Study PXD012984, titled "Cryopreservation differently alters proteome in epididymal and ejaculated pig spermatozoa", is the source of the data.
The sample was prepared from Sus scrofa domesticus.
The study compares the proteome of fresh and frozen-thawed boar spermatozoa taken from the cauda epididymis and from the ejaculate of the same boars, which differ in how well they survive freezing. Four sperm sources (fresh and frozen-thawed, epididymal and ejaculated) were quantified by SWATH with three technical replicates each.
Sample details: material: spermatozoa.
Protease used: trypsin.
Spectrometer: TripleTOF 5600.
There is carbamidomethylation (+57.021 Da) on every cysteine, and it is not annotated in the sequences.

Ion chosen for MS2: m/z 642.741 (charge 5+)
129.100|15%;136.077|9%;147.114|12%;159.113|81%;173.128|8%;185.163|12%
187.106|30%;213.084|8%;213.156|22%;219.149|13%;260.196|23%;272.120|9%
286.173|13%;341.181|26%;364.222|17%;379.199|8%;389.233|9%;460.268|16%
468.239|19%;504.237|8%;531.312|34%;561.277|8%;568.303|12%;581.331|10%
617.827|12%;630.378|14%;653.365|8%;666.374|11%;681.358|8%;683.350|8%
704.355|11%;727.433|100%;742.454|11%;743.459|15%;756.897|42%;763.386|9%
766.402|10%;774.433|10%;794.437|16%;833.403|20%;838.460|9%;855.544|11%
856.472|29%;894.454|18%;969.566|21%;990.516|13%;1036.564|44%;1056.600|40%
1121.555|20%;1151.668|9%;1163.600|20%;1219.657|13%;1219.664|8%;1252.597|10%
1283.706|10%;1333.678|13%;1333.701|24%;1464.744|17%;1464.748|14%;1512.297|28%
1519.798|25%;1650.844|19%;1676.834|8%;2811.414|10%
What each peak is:
ion	m/z
y1	147.114
y2	260.196
y3	389.233
y4	460.268
y5	531.312
y6	630.378
y7	727.433
y7++	364.222
y8	856.472
y9	969.566
y10	1056.600
y11	1219.657
y26	2811.414
y28++	1512.297
b2	187.106
b3	286.173
b15	1519.798
b16	1650.844
y8-H2O	838.460
y22-NH3++	1163.600
a2	159.113
int. PDK	341.181
int. KYS	379.199
int. PVAAEL	581.331
int. PDKYSL	704.355
imm(Y)	136.077
Proposed peptide: SVVLMSHLGRPDGVAMPDKYSLEPVAAELK
Confidence: 99%
Modified residues: none
Intensity explained: 54%
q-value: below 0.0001
Species: Sus scrofa
Precursor neutral mass: 3208.669 Da